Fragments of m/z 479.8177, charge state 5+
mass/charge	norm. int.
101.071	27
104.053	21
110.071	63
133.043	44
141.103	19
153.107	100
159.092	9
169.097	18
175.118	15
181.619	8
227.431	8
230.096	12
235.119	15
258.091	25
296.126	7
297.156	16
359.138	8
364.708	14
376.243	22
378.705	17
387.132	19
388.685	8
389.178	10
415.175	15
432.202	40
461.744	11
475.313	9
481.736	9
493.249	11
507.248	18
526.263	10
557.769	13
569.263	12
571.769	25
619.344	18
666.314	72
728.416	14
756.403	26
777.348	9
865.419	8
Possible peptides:
* [iTRAQ8plex]-AWGHPC[Carbamidomethyl]EMC[Carbamidomethyl]PAQPHPC[Carbamidomethyl]R, 99%
Mods: an iTRAQ 8-plex tag on the N-terminus, carbamidomethylation on C6, carbamidomethylation on C9 and carbamidomethylation on C16
Elemental formula: C94[13C]7H151N32[15N]O27S4
Precursor error: -1.0 ppm
Intensity explained: 75%
Bond coverage: 11 of 16
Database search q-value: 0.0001
Neutral mass: 2394.052 Da
Stretches of unproven order: W2-G3, P5-C6, M8-C9, A11-Q12, P15-C16
Matched peaks:
ion	m/z
immonium Q	101.07
immonium M	104.05
immonium H	110.07
immonium C(cam)	133.04
internal PA-28	141.10
immonium W	159.09
internal PA	169.10
y1	175.12
internal PC[Carbamidomethyl]-28	230.10
internal HP	235.12
internal PC[Carbamidomethyl]	258.09
internal PAQ	297.16
b1	376.24
b4(2+)	378.71
internal PC[Carbamidomethyl]E	387.13
y6-17(2+)	389.18
y3-17	415.18
y3	432.20
y8(2+)	481.74
b6(2+)	507.25
y4	569.26
b7(2+)	571.77
b3	619.34
y5	666.31
a4	728.42
b4	756.40
y6-17	777.35
y7	865.42

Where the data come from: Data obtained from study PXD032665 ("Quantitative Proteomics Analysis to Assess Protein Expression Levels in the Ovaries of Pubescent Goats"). The sample was prepared from Capra hircus. Sample details: strain: Anhui white goat; material: ovary; itraq mix: prepubertal and pubertal ovaries. For digestion, trypsin was used. The mass spectrometer was Q Exactive HF.